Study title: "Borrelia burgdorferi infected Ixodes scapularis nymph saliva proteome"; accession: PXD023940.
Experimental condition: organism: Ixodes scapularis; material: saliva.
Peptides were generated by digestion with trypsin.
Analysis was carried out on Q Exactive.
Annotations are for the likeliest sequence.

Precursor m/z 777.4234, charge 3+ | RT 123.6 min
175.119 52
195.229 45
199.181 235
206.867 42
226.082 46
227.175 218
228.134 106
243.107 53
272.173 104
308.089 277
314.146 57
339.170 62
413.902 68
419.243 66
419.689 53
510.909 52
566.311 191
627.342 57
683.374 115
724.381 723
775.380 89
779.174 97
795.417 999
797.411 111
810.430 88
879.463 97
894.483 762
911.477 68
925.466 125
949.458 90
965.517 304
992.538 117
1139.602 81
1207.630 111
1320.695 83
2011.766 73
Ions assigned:
m/z 795.417: y7
m/z 894.483: y8
m/z 724.381: y6
m/z 965.517: y9
m/z 199.181: a2
m/z 227.175: b2
m/z 566.311: y4
m/z 992.538: b9-H2O
m/z 1207.630: y11
m/z 228.134: internal-LN
m/z 272.173: y2
m/z 810.430: b7
m/z 1320.695: y12
m/z 911.477: b8
m/z 419.243: y3
m/z 314.146: internal-NQA
m/z 243.107: internal-NQ
m/z 175.119: y1
Best match: ILYGSYLTVLNQAVAGTFFPR
Confidence in the match: high
Modifications: none
Bonds covered: 13 of 20
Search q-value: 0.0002